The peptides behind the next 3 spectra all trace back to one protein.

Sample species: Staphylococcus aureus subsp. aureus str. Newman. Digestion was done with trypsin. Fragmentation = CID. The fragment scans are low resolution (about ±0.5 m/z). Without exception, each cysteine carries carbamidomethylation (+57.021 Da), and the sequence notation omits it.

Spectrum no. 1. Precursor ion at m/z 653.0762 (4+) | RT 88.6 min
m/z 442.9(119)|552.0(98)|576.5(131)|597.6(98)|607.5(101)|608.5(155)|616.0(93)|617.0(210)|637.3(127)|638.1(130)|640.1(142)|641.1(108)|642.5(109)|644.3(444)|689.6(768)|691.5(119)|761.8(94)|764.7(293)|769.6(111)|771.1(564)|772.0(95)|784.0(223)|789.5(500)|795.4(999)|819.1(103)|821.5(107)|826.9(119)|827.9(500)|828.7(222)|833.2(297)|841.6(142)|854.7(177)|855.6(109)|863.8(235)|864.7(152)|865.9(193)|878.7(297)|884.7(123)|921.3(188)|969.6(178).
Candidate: LLDKGEIDANYFQHTPYLNTEK 99%
Interpreted peaks:
442.9: b(8)++
616.0: y(10)++
617.0: b(11)++
689.6: y(11)++
769.6: b(7)+
771.1: y(12)++
795.4: y(20)+++
827.9: y(13)++
884.7: b(8)+

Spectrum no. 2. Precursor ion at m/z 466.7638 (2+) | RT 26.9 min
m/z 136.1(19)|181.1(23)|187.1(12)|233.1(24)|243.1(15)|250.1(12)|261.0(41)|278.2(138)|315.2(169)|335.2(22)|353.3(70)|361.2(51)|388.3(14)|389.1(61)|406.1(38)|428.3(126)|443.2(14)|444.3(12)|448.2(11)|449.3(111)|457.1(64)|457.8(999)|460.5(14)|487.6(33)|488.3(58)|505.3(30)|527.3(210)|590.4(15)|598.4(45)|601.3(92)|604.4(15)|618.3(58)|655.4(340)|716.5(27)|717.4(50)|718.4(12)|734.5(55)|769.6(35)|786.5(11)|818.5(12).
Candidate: YNGAVIPAK 99%
Interpreted peaks:
250.1: a(2)+
261.0: b(2)-NH3+
278.2: b(2)+
315.2: y(3)+
335.2: b(3)+
389.1: b(4)-NH3+
406.1: b(4)+
428.3: y(4)+
457.8: p-H2O++
488.3: b(5)-NH3+
505.3: b(5)+
527.3: y(5)+
598.4: y(6)+
601.3: b(6)-NH3+
618.3: b(6)+
655.4: y(7)+
769.6: y(8)+

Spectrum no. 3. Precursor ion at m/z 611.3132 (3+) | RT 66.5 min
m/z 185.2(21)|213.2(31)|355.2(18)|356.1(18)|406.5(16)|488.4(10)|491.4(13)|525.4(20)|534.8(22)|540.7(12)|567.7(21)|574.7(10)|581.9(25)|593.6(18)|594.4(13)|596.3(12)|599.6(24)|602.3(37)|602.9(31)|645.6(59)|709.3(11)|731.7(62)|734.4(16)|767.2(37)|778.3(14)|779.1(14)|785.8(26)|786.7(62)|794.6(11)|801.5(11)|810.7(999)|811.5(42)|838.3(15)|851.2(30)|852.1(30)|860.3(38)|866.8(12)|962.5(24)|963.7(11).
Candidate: IVSAGDVHLEPM(ox)AVYSK 99%
Interpreted peaks:
185.2: a(2)+
213.2: b(2)+
645.6: y(11)++
731.7: y(13)++
767.2: y(14)++
810.7: y(15)++
860.3: y(16)++

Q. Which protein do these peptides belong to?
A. Lipoprotein (NWMN_0782, A0A0H3K6X5).

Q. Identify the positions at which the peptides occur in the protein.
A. LLDKGEIDANYFQHTPYLNTEK (74-95), IVSAGDVHLEPMAVYSK (102-118), YNGAVIPAK (265-273).

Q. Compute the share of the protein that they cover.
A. Together they cover 48 out of 273 residues (18%).